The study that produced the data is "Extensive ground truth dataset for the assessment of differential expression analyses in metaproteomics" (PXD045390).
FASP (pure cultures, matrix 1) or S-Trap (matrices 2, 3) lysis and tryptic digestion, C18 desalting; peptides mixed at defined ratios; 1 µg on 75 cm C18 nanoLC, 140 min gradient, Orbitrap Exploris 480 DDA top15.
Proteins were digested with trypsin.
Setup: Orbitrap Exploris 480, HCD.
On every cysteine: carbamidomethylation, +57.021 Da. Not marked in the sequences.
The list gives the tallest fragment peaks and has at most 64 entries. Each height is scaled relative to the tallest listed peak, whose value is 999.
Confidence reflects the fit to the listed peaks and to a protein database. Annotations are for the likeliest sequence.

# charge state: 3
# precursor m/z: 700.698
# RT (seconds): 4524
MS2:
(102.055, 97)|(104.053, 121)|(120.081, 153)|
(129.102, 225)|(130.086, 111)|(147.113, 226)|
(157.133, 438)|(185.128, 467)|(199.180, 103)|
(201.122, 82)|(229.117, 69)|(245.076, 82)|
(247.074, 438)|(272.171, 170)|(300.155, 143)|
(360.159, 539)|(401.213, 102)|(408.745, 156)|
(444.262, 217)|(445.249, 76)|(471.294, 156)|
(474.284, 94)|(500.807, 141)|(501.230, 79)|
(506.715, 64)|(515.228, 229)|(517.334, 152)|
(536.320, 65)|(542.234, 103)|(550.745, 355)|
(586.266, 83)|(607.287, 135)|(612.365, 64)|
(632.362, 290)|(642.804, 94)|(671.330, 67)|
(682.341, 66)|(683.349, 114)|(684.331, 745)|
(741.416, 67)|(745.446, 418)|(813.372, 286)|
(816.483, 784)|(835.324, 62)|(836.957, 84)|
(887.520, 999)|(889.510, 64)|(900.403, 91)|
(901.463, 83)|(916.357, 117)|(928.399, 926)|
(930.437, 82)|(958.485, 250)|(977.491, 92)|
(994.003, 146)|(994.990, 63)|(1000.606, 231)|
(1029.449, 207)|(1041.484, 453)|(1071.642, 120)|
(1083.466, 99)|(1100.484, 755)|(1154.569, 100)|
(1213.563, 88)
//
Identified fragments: 147.113 y1+ +K, 517.334 y4+ +KLE, 632.362 y5+ +D, 745.446 y6+ +L, 816.483 y7+ +A, 408.745 y7++, 887.520 y8+ +A, 444.262 y8++, 1000.606 y9+ +L, 500.807 y9++, 1071.642 y10+ +A, 536.320 y10++, 958.485 y17++, 994.003 y18++ +A, 185.128 b2+ +LA, 300.155 b3+ +D, 671.330 b6+ +ENK, 900.403 b8+ +ND, 1029.449 b9+ +E, 515.228 b9++, 1100.484 b10+ +A, 550.745 b10++, 1213.563 b11+ +L, 607.287 b11++, 642.804 b12++ +A, 977.491 b18++, 129.102 y1-H2O+, 130.086 y1-NH3+, 506.715 b9-NH3++, 1083.466 b10-NH3+, 542.234 b10-NH3++, 157.133 a2+, 201.122 int(LD-CO), 229.117 int(LD), 245.076 int(DE), 102.055 immonium E
Match: LADENKNDEALAALDKLEK (99%)
Mods: none
Formula: C89H150N24O34
Matched intensity: 60%
Bonds covered: 13 of 18
Observed mass: 2099.072 Da
Probable co-eluting peptide: MDIIDEPADEPR (2+, m/z 700.82): 247.074 b2+, 272.171 y2+, 360.159 b3+, 401.213 y3+, 684.331 y6+, 813.372 y7+, 928.399 y8+, 1041.484 y9+, 1154.569 y10+